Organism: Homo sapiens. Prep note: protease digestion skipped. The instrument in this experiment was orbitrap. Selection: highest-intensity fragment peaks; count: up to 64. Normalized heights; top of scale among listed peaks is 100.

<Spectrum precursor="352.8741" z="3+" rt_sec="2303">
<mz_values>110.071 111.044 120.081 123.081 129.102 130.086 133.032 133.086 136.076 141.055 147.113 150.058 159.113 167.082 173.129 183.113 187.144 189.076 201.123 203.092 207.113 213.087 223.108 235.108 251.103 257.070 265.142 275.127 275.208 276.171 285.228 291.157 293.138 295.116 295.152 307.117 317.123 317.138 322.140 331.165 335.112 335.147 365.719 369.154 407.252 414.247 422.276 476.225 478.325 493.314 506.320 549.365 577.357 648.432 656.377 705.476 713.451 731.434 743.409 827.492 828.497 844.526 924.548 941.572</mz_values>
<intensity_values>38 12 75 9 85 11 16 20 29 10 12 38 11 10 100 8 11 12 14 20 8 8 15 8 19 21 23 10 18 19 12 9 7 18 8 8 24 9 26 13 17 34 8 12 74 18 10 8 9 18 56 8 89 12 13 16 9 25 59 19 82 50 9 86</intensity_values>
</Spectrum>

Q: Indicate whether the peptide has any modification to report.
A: Negative.

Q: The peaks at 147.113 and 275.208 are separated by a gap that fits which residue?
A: A gap of 128.095 fits lysine (K), residue mass 128.095.

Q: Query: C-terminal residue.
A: It is lysine (K).

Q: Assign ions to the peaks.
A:
mz,ion
147.11,y1
275.21,y2
422.28,y3
493.31,y4
656.38,y5
743.41,y6
129.10,y1-H2O
130.09,y1-NH3
187.14,a2
120.08,immonium F
136.08,immonium Y

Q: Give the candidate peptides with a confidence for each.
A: ITVSYAFKK (high, 99%)

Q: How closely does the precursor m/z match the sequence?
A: The calculated value is m/z 352.8745, and the resulting error is -1.0 ppm.